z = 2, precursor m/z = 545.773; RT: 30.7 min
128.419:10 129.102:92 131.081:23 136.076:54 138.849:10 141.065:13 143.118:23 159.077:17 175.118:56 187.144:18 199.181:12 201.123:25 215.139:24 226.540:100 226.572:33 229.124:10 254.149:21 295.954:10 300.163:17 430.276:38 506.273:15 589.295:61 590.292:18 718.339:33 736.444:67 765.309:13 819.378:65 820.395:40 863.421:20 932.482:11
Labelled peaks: 175.118 y1 +R, 589.295 y5, 718.339 y6 +E, 819.378 y7 +T, 932.482 y8 +I, 159.077 b2 +GT, 141.065 b2-18, 254.149 b3-18, 131.081 a2
Ranking:
1. GTITEGLEDR 0.99
Modifications: none; Share of listed intensity explained: 32%; Bond coverage: 5 of 9; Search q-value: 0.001; Protein match: assimilatory sulfite reductase (NADPH) (FOMPIDRAFT_1049163, S8E7B9); Residues: 905-914; Observed mass: 1089.531 Da; Residues the ladder does not order: G1-T2, G6-D9

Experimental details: The sample derives from Fomitopsis pinicola. The enzyme used for digestion was trypsin. Run on Orbitrap Exploris 480.